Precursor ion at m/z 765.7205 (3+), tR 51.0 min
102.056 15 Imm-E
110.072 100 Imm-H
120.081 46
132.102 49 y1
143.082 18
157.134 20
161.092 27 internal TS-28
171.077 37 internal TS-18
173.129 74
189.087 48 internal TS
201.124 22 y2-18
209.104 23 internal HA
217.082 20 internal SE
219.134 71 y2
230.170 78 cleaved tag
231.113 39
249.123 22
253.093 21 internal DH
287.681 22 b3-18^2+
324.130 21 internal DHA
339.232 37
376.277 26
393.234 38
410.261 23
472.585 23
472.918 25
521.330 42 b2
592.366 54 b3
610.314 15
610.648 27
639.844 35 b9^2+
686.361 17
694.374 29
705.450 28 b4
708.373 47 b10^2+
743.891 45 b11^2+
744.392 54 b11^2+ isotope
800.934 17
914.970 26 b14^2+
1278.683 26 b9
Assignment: YK(tmt)AISEELDHALNDM(ox)TSI
Conf.: near certain, 99%
Mods: a TMT 6/10/11-plex tag on K2 and oxidation on M15 | Chemical formula: C96[13C]4H160N23[15N]O35S | Mass error: +4.1 ppm | Intensity explained: 65% | Cleavages seen: 9 of 17 | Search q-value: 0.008 | Organism: Mus musculus | Precursor neutral mass: 2294.140 Da | Residues whose order the peaks leave open: Y1-K2, S5-D9, L12-D14, M15-T16

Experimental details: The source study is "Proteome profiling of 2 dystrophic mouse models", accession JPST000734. Species: Mus musculus. Recorded for this sample: strain: C57BL/6 background; material: tibialis anterior muscle; health: mixed: healthy and Duchenne muscular dystrophy models; time: 80 weeks of age; multiplexed genotypes: wild type, mdx, mdx52 (3 mice each); fraction: IEF fraction 33. The proteins underwent trypsin digestion. Instrument and fragmentation method: Q Exactive, HCD.